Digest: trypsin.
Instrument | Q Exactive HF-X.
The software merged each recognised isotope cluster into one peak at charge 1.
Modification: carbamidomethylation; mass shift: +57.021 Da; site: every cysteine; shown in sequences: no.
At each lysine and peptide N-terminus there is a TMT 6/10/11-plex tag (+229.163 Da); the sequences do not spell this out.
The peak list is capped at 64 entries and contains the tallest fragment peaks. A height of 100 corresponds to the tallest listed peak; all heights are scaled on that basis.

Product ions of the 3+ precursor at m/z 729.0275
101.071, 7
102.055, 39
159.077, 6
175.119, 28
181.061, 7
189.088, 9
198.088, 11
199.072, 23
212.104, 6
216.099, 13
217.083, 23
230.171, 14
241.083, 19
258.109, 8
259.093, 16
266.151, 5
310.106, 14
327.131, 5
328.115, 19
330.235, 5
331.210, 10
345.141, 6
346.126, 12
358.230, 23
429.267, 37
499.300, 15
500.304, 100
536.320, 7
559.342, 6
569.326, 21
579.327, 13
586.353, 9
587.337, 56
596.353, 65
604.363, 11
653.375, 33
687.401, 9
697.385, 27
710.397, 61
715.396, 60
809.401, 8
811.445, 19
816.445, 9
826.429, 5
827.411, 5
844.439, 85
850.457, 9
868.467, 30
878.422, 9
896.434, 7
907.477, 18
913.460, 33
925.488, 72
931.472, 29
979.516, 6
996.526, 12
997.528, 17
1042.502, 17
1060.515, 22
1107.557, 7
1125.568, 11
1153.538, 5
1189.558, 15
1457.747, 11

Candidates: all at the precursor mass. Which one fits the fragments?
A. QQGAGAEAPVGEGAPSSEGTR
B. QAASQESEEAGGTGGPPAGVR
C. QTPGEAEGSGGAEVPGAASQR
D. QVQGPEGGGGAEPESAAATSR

B: QAASQESEEAGGTGGPPAGVR. Compare the matched b and y ions: 2 for A, 20 for B, 2 for C and 4 for D.

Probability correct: 0.99
Peak annotations:
  500.304 b3+
  844.439 b6+
  925.488 y11+
  596.353 y6+
  710.397 y8+
  715.396 b5+
  587.337 b4+
  102.055 Imm-E
  429.267 b2+
  913.460 b7-H2O+
  653.375 y7+
  868.467 y10+
  931.472 b7+
  175.119 y1+
  697.385 b5-H2O+
  358.230 b1+
  217.083 internal ES
  199.072 internal ES-H2O
  1060.515 b8+
  569.326 b4-H2O+
  241.083 internal EE-H2O
  328.115 internal ESE-H2O
  811.445 y9+
  907.477 y11-H2O+
  1042.502 b8-H2O+
  259.093 internal EE
  1189.558 b9+
  499.300 y5+
  230.171 tag ion
  216.099 internal SQ
  579.327 y6-NH3+
  996.526 y12+
  346.126 internal ESE
  198.088 internal SQ-H2O
  1125.568 y13+
  331.210 y3+
  816.445 a6+
  850.457 y10-H2O+
  189.088 internal ES-CO
  687.401 a5+
  258.109 internal QE
  1107.557 y13-H2O+
  101.071 Imm-Q
  159.077 internal AS
  559.342 a4+
  345.141 internal SQE
  212.104 internal GGP
  826.429 b6-H2O+
  266.151 internal PPA
  327.131 internal SQE-H2O
  330.235 a1+
  827.411 b6-NH3+